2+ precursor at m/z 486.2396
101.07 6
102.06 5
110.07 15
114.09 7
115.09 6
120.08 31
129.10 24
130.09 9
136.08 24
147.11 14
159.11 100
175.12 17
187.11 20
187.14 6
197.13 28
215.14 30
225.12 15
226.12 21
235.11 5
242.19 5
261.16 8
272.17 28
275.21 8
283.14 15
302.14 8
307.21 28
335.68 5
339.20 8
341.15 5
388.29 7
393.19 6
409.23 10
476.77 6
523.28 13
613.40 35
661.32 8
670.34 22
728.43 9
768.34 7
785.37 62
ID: SVDFNHPR
Confidence: secure
PTMs: none | Formula: C42H62N14O13 | Precursor mass error: +2.6 ppm | Backbone bonds with an ion: 6 of 7 | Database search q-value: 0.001 | Precursor neutral mass: 970.465 Da | Cleavage: one end was not made by the enzyme
Matched peaks:
* 110.07 = immonium H
* 120.08 = immonium F
* 159.11 = a2
* 175.12 = y1
* 187.11 = b2
* 272.17 = y2
* 302.14 = b3
* 335.68 = y5(2+)
* 393.19 = y6(2+)
* 409.23 = y3
* 523.28 = y4
* 670.34 = y5
* 768.34 = y6-17
* 785.37 = y6

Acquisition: Digestion was done with trypsin. Spectra were acquired on Q Exactive.